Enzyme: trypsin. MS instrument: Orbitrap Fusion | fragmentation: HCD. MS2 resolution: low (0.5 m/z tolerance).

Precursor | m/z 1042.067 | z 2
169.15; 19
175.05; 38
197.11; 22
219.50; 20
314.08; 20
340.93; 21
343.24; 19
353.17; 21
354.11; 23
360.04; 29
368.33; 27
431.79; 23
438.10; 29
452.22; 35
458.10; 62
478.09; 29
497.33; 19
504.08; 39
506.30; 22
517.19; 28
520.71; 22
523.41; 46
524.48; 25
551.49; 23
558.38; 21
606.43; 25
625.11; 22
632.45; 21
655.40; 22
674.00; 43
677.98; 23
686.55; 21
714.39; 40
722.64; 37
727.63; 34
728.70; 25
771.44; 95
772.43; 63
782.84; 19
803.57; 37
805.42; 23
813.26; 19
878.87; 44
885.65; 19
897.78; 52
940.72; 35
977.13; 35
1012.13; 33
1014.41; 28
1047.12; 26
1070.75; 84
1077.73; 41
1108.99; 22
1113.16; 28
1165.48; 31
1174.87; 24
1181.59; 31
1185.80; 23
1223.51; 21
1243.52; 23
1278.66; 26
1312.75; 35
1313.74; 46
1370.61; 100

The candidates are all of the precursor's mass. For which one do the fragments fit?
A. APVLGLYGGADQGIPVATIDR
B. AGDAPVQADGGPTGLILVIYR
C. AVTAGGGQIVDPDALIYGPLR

A, which is APVLGLYGGADQGIPVATIDR. Matched fragment ions of the b and y series: 10 for A, 2 for B and 3 for C.

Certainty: very strong
Explained peaks: b2 = 169.15, y1 = 175.05, a4 = 353.17, b5 = 438.10, y4 = 504.08, b6 = 551.49, a7 = 686.55, b7 = 714.39, y7 or b8 = 771.44, b11 = 1014.41, b13-H2O = 1181.59, y13 = 1312.75